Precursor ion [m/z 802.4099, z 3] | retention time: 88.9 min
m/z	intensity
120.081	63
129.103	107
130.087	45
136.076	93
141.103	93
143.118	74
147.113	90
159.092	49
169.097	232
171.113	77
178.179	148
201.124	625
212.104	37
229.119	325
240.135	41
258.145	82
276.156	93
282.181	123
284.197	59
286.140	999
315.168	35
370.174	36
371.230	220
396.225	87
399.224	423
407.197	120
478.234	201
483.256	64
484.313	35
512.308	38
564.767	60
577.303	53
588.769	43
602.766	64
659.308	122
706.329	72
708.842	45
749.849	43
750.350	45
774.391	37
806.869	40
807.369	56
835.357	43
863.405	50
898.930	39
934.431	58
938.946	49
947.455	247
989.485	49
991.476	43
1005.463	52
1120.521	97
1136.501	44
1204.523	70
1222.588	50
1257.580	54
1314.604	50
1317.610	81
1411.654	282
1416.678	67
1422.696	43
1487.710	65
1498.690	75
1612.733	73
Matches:
1. DIGLIPAINSPGHMD(-18.01)AMLVAMEK 80%
Observed mass: 2404.208 Da
Peak labels:
  129.103 y1-H2O
  130.087 y1-NH3
  141.103 int. PA-CO
  143.118 int. IG-CO
  147.113 y1
  169.097 int. PA
  171.113 int. IG
  201.124 a2
  229.119 b2
  258.145 a3
  276.156 y2
  282.181 int. IPA
  284.197 int. IGL
  286.140 b3
  315.168 int. INS
  371.230 a4
  396.225 int. PAIN
  399.224 b4
  407.197 y3
  478.234 y4
  483.256 int. PAINS
  484.313 a5
  512.308 b5
  577.303 y5
  706.329 y13++
  749.849 y14++
  750.350 y14++ isotope
  806.869 y15++
  807.369 y15++ isotope
  863.405 y16++
  898.930 y17++
  938.946 y18-NH3++
  947.455 y18++
  989.485 y9
  1120.521 y10
  1257.580 y11
  1314.604 y12
  1411.654 y13
  1498.690 y14
  1612.733 y15

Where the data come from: Protease used: trypsin. Instrument: Orbitrap Fusion Lumos; fragmentation: HCD.